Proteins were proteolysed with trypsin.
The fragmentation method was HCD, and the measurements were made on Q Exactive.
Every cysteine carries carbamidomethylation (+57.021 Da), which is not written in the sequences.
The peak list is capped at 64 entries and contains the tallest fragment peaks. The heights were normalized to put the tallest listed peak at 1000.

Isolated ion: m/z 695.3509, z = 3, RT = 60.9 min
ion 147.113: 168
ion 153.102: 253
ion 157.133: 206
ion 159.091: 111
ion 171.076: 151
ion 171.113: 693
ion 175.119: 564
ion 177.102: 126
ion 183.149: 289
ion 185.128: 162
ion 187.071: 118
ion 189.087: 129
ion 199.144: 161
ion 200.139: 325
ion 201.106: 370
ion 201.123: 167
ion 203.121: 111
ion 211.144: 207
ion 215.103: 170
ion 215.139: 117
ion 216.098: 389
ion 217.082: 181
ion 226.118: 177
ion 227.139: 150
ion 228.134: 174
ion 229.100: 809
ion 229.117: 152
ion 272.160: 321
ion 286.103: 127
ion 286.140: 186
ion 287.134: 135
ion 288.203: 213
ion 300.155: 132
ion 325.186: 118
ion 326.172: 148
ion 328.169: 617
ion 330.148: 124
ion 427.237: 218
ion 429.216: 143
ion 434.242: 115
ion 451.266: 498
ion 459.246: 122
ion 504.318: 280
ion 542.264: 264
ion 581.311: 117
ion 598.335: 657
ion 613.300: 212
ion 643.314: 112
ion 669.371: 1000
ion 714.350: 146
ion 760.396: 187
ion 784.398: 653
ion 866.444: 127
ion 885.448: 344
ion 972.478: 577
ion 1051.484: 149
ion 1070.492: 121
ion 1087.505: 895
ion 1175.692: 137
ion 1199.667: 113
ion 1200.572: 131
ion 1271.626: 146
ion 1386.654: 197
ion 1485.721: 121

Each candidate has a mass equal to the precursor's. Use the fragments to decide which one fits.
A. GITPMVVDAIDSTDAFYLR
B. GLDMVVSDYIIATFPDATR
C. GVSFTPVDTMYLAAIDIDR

Option A.

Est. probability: 99%
Annotation: b2-18 153.102 | internal-AI-28 157.133 | internal-ST-18 171.076 | b2 171.113 | y1 175.119 | internal-AI 185.128 | internal-DA 187.071 | internal-ST 189.087 | internal-VV 199.144 | internal-PM-28 201.106 | internal-ID-28 201.123 | internal-VD 215.103 | internal-IT 215.139 | internal-TD 217.082 | internal-PM 229.100 | internal-ID 229.117 | b3 272.160 | internal-VDA 286.140 | y2 288.203 | internal-DAI 300.155 | internal-PMV 328.169 | internal-TPM 330.148 | internal-PMVV 427.237 | internal-TPMV 429.216 | y3-17 434.242 | y3 451.266 | internal-PMVVD 542.264 | b6-18 581.311 | y4 598.335 | internal-PMVVDA 613.300 | y5 669.371 | y6 784.398 | b9-18 866.444 | y7 885.448 | y8 972.478 | y9 1087.505 | y11 1271.626 | y12 1386.654 | y13 1485.721